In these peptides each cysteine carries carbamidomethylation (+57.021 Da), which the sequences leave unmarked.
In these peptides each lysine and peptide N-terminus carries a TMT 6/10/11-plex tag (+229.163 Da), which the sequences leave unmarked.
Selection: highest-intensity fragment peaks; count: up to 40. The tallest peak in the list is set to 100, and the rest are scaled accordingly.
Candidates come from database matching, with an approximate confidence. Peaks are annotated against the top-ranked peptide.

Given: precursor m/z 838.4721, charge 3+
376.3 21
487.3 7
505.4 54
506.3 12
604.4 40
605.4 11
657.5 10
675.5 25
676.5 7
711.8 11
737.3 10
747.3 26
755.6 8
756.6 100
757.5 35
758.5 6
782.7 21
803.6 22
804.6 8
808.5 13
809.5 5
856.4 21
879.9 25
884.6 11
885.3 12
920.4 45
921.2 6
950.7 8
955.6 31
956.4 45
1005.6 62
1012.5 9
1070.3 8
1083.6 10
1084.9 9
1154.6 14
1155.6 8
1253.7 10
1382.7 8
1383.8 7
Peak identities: 376.3 y1+ +K; 505.4 y2+ +E; 604.4 y3+ +V; 675.5 y4+ +A; 803.6 y6+ +GA; 879.9 y15++; 657.5 b5+; 756.6 b6+ +V; 711.8 b12++; 747.3 b13++ +A; 856.4 b15++ +AF; 884.6 b16++ +G; 920.4 b17++ +A; 955.6 b18++ +A; 487.3 y2-H2O+; 782.7 y13++ or b14++; 950.7 b8+ or y7+; 506.3 y2+ isotope; 605.4 y3+ isotope; 676.5 y4+ isotope; 757.5 b6+ isotope; 804.6 y6+ isotope
Peptide: SALGVVPPDDQLAAFGAAVEK (probable, 90%)
Mass error: +0.1 ppm
Intensity explained: 69%
Backbone bonds with an ion: 10 of 20
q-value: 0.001
Observed mass: 2512.394 Da

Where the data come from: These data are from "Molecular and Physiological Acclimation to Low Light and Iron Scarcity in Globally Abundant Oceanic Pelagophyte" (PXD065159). The sample analysed here came from Pelagomonas calceolata. The study examines how the marine pelagophyte Pelagomonas calceolata acclimates to combined iron and light limitation. Cultures grown at high or low light and iron replete, deplete, or iron-resupplied were sampled at day and night for TMT-labelled proteomics, pooled into five TMT 10-plex sets with internal reference channels and fractionated by high-pH chromatography. The sample: strain: CCMP1756; material: cells; medium: Aquil synthetic seawater; mixed conditions: iron replete, deplete and resupply at high and low light, day and night, plus pooled reference; fraction: 10. Digestion protease: trypsin. Acquired on LTQ Orbitrap Velos with CID. Fragment m/z values are accurate only to about 0.5.